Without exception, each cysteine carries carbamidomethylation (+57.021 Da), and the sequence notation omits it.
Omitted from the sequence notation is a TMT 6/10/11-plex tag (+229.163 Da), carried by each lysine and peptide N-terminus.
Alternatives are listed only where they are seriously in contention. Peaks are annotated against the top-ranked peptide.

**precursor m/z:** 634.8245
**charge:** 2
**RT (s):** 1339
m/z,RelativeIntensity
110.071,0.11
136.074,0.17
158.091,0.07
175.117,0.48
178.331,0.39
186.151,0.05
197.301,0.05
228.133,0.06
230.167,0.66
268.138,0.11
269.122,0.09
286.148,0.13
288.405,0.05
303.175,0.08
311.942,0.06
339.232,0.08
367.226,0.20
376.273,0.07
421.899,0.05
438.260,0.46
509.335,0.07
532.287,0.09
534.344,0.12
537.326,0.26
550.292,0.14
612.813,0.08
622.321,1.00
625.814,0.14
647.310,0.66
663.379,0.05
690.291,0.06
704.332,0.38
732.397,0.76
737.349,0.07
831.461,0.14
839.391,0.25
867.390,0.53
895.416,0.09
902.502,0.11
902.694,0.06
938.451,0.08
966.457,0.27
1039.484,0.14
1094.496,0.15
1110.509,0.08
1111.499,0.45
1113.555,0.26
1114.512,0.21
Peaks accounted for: 136.074 (Y immonium); 158.091 (y1-NH3); 175.117 (y1); 228.133 (int(VQ)); 230.167 (cleaved tag); 286.148 (y2-NH3); 303.175 (y2); 532.287 (b4); 622.321 (y5); 625.814 (parent-H2O++); 647.310 (b5); 704.332 (b6); 737.349 (y6); 867.390 (b7); 895.416 (y8); 966.457 (b8)
Best candidate: GSGTN[Deamidated]GYVQR (99%)
Calculated mass: 1267.6360 Da
Mass error: -1.2 ppm
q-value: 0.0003
Source protein: Serine/arginine repetitive matrix protein 2 (SRRM2, Q9UQ35)
Measured neutral mass: 1267.634 Da
Residues the ladder does not order: G1-S2, G3-T4

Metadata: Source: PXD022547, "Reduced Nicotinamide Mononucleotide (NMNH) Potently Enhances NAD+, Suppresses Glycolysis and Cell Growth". The material is from Homo sapiens. Sample details: material: cultured cells. Proteins were digested with trypsin. Instrument: Orbitrap Fusion Lumos, HCD.